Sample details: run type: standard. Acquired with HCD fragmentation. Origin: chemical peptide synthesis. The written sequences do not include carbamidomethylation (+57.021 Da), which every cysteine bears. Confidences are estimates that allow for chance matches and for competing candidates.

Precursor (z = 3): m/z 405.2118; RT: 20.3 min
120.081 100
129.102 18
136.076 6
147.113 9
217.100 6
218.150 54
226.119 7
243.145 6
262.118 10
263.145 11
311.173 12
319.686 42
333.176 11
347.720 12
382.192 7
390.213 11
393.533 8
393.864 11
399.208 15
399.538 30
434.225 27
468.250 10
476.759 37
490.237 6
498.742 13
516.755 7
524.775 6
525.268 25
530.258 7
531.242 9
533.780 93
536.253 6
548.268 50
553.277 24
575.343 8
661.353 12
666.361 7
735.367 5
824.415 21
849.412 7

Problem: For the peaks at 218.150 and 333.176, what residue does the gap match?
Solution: A residue mass of 115.027, that of aspartate (D), matches the observed gap of 115.026.

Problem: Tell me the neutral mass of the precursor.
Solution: Subtract 1.00728 from the m/z and multiply the result by 3: 1212.614 Da.

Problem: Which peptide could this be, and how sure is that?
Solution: FNKYINTDAK 0.99

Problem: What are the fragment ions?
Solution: F immonium (120.08); y1-H2O (129.10); Y immonium (136.08); y1 (147.11); y2 (218.15); int(NK) (243.15); b2 (262.12); y3 (333.18); b6-NH3²⁺ (382.19); b3 (390.21); precursor-H2O³⁺ (399.21); precursor-NH3³⁺ (399.54); y4 (434.23); y8-NH3²⁺ (468.25); y8²⁺ (476.76); b8²⁺ (498.74); y9-H2O²⁺ (524.78); y9-NH3²⁺ (525.27); y5-H2O (530.26); y5-NH3 (531.24); y9²⁺ (533.78); b4-NH3 (536.25); y5 (548.27); b4 (553.28); y6 (661.35); b5 (666.36); y7 (824.42)

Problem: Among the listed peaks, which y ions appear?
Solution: y1, y2, y3, y4, y5, y6, y7, y8 and y9.

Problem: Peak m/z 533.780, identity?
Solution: The signal at m/z 533.780 corresponds to y9²⁺, namely the last 9 residues (NKYINTDAK), charge 2+.

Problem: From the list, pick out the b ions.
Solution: b2, b3, b4, b5 and b8.